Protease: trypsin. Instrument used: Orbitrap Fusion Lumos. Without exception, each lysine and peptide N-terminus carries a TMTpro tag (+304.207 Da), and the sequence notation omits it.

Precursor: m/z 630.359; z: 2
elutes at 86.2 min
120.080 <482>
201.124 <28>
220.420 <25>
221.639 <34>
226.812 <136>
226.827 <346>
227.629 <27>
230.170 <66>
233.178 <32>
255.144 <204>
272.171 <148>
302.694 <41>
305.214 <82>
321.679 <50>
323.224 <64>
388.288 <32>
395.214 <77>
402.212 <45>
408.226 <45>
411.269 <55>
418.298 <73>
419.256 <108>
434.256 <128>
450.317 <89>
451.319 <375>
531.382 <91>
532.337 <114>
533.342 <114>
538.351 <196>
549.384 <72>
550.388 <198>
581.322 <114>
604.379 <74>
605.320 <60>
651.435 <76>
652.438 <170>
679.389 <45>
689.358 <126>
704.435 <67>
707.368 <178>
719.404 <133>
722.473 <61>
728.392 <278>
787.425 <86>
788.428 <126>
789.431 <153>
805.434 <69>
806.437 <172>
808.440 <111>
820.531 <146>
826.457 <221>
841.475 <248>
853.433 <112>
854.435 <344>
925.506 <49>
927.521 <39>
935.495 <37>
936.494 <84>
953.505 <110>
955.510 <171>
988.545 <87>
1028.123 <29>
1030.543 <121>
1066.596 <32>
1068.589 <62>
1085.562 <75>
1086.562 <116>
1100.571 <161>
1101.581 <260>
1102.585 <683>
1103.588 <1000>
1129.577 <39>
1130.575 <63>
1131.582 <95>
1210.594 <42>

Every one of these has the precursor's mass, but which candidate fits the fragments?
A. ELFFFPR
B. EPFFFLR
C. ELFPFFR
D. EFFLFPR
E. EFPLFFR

Candidate D: EFFLFPR.

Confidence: very strong, 98%
Interpreted peaks: Imm-F at 120.080; y2-NH3 at 255.144; y2 at 272.171; intact tag at 305.214; y3-NH3 at 402.212; b1 at 434.256; b2 at 581.322; y5 at 679.389; b3 at 728.392; y6 at 826.457; b4 at 841.475; b5 at 988.545